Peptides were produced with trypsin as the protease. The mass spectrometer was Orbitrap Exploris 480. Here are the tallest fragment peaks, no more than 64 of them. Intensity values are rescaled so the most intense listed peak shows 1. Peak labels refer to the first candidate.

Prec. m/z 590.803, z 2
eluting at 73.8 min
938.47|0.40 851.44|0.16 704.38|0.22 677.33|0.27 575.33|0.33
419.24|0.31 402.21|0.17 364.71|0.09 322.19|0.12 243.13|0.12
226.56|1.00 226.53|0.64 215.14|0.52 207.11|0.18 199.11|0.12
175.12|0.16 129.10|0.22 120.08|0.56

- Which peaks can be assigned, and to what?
  imm F (120.08) | y1 (175.12) | a2 (215.14) | b2 (243.13) | y2 (322.19) | y3-NH3 (402.21) | y3 (419.24) | y5 (575.33) | y6 (704.38) | y7 (851.44) | y8 (938.47)

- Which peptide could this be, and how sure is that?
  ELSFEGVPFR
Match confidence: very high, 99%
Lower-ranked matches: none close

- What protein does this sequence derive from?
  FACT complex subunit (DAEQUDRAFT_807866, A0A165TZY4, Daedalea quercina), residues 832 to 841 (not unique: other genes encoding it, 1).

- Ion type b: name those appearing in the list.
  b2.